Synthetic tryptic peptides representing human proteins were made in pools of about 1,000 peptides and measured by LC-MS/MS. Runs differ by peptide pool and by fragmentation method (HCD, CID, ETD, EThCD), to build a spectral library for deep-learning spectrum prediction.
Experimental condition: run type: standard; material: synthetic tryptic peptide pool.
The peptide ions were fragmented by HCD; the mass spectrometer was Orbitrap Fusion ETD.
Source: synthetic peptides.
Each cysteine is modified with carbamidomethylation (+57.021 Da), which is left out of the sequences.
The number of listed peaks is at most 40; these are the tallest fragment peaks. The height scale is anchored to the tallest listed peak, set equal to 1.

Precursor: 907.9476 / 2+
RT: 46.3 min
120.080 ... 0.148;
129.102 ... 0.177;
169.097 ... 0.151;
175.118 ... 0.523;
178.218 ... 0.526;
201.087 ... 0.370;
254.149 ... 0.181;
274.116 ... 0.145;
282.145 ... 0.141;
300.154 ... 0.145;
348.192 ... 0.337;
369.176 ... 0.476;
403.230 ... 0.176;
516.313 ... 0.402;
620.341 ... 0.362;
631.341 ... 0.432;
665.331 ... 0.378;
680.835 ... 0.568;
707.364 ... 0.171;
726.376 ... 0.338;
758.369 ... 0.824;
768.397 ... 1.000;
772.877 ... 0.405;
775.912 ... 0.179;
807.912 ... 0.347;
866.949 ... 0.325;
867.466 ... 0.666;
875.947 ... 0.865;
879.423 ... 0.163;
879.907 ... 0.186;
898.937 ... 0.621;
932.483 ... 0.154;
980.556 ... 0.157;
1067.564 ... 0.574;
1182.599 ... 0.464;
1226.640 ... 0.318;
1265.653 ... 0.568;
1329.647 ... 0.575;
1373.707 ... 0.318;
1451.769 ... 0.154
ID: EAVSVM[Oxidation]DSLVHDILDR
Reliability: 99%
Modified residues: oxidation on M6
Formula: C76H127N21O28S
Calculated mass: 1813.8880 Da
Precursor error: -4.1 ppm
Intensity explained: 64%
Bonds covered: 11 of 15
Measured neutral mass: 1813.881 Da
Stretches of unproven order: E1-A2, S4-V5, D7-S8, L14-D15
Marked peaks:
y6	768.397
precursor-CH4SO 2+	875.947
y13 2+	758.369
y7	867.466
precursor-H2O 2+	898.937
y11	1329.647
y11-CH4SO	1265.653
y1	175.118
b4-H2O	369.176
y10	1182.599
y5	631.341
y4	516.313
y11 2+	665.331
b2	201.087
y14 2+	807.912
y13-CH4SO 2+	726.376
y14-CH4SO 2+	775.912
y3	403.230
y8	980.556
b3	300.154
b3-H2O	282.145